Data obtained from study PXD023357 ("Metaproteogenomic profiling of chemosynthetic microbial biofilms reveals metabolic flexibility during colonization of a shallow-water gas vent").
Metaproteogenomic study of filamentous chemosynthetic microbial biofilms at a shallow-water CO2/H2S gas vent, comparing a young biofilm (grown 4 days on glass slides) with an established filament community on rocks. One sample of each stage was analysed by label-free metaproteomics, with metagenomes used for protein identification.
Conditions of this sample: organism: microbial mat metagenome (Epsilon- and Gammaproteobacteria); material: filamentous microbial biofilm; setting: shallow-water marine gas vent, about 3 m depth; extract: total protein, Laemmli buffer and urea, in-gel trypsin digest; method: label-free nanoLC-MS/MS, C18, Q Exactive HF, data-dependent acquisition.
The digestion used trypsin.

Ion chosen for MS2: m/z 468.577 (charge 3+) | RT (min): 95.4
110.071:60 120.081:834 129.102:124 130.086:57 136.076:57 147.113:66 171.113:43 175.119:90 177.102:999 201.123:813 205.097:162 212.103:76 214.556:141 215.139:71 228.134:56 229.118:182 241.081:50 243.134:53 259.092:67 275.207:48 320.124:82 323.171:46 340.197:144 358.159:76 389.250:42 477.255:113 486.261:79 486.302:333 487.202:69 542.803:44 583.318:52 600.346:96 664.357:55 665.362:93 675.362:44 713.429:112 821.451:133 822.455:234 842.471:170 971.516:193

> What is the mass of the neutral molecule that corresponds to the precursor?
Taking the proton mass 1.00728 off the m/z and then multiplying by 3 gives 1402.709 Da.

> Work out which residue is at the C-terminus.
Lysine, i.e. K.

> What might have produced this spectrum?
- GFDIEELNPNKK (confidence 99%)

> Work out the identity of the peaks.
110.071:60[unassigned] 120.081:834[immonium F] 129.102:124[y(1)-H2O] 130.086:57[y(1)-NH3] 136.076:57[unassigned] 147.113:66[y(1)] 171.113:43[unassigned] 175.119:90[unassigned] 177.102:999[a(2)] 201.123:813[internal DI-CO] 205.097:162[b(2)] 212.103:76[internal NP] 214.556:141[unassigned] 215.139:71[internal IE-CO] 228.134:56[internal LN] 229.118:182[internal DI] 241.081:50[internal EE-H2O] 243.134:53[internal IE] 259.092:67[internal EE] 275.207:48[y(2)] 320.124:82[b(3)] 323.171:46[unassigned] 340.197:144[internal PNK] 358.159:76[internal DIE] 389.250:42[y(3)] 477.255:113[y(8)-H2O 2+] 486.261:79[y(8) 2+] 486.302:333[y(4)] 487.202:69[internal DIEE] 542.803:44[y(9) 2+] 583.318:52[y(5)-NH3] 600.346:96[y(5)] 664.357:55[unassigned] 665.362:93[unassigned] 675.362:44[unassigned] 713.429:112[y(6)] 821.451:133[unassigned] 822.455:234[unassigned] 842.471:170[y(7)] 971.516:193[y(8)]

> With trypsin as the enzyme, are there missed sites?
Missed cleavages: 1; C-terminal to K11.

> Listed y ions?
y1, y2, y3, y4, y5, y6, y7, y8 and y9.